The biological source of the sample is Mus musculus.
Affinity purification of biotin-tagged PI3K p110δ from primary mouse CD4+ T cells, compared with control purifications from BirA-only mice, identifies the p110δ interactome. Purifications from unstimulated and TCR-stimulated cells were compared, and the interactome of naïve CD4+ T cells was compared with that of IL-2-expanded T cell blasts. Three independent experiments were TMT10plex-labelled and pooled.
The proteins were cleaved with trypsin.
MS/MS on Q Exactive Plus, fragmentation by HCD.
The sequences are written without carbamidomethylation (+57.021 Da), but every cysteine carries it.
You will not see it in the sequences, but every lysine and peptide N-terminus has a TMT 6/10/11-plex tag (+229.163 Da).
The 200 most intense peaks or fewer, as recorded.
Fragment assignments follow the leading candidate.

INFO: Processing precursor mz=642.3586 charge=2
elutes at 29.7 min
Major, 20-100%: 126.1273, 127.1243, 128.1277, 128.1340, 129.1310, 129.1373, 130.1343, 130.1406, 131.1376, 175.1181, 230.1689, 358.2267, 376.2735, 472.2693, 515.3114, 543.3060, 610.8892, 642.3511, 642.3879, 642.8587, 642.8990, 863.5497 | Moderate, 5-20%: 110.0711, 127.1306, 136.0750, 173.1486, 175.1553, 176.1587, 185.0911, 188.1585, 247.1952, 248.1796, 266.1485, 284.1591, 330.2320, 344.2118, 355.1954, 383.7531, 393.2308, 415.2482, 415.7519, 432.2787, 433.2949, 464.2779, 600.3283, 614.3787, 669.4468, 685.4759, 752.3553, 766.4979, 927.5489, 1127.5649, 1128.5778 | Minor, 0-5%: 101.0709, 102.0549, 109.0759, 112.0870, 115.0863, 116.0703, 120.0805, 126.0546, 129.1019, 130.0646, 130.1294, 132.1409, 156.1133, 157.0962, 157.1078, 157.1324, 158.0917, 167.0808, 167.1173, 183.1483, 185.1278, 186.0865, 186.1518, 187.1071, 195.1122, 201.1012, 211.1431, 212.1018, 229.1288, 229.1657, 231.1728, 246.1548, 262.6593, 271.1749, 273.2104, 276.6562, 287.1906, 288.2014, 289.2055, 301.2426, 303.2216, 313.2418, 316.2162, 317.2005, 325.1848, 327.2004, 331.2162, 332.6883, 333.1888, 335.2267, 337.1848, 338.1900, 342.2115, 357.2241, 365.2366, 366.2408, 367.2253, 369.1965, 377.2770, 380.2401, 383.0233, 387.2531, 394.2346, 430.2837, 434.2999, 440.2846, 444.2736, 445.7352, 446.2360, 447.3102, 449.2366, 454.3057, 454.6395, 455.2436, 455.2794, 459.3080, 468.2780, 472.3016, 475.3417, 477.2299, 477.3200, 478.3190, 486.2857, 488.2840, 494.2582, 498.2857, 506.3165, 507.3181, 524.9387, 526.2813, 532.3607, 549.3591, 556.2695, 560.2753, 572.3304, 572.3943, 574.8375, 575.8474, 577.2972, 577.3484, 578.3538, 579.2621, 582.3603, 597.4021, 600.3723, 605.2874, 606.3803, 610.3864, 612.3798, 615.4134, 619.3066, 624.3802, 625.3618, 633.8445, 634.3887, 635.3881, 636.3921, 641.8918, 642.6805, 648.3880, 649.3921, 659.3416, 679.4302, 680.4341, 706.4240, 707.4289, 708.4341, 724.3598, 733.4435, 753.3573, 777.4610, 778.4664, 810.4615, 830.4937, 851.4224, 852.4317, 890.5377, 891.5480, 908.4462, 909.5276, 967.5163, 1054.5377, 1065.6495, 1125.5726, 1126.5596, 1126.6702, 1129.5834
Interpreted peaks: immonium Q 101.0709, immonium F 120.0805, tag reporter 126.1273, tag reporter 127.1243, tag reporter 127.1306, tag reporter 128.1277, tag reporter 128.1340, tag reporter 129.1310, tag reporter 129.1373, tag reporter 130.1294, tag reporter 130.1343, tag reporter 130.1406, tag reporter 131.1376, tag reporter iso1 132.1409, tag ion 230.1689, tag ion iso1 231.1728, b1 317.2005, y1 376.2735, y1 iso1 377.2770, y2 433.2949, y2 iso1 434.2999, a2 449.2366, b2 477.2299, y3 532.3607, a3 577.2972, b3 605.2874, precursor-NH3(2+) 633.8445, y4 679.4302, y4 iso1 680.4341, a4 724.3598, b4 752.3553, b4 iso1 753.3573, b5 851.4224, b5 iso1 852.4317, b6 908.4462, y6 967.5163
Putative peptide: SCQFVGK
Reliability: 90%
Chemical formula: C51[13C]8H96N12[15N]2O15S
Theoretical neutral mass: 1282.7109 Da
Error: -6.5 ppm
Bonds covered: 6 of 6
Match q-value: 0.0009
From protein: Polypeptide N-acetylgalactosaminyltransferase 6 (Galnt6, Q8C7U7)
Species: Mus musculus
Order taken from the database: none